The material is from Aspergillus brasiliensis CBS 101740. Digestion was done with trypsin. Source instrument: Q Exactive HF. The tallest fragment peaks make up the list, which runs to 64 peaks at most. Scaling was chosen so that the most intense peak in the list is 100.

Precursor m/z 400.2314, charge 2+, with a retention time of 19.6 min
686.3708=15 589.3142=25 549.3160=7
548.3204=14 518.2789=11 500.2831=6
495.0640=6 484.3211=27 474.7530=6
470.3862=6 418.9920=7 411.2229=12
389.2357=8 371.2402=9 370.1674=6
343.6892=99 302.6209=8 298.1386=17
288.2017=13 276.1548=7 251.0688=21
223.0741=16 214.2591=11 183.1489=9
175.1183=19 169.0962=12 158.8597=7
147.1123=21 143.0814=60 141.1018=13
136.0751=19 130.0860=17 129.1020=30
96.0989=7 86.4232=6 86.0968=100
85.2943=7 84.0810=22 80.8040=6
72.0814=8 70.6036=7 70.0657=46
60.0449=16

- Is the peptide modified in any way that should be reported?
  Nope.

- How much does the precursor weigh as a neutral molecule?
  That works out to 798.448 Da: (m/z − 1.00728) × 2.

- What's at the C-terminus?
  K (lysine).

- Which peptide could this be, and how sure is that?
  LPAEIEK (0.99)

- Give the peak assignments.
  70.07 (imm(P)), 84.08 (imm(K-NH3)), 86.10 (imm(L/I)), 129.10 (y1-H2O), 130.09 (y1-NH3), 141.10 (internal PA-CO), 147.11 (y1), 169.10 (internal PA), 183.15 (a2), 276.15 (y2), 298.14 (internal PAE), 343.69 (y6^2), 389.24 (y3), 411.22 (b4), 518.28 (y4), 589.31 (y5), 686.37 (y6)

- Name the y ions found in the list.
  y1, y2, y3, y4, y5 and y6.

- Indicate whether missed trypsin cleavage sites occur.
  Zero missed sites.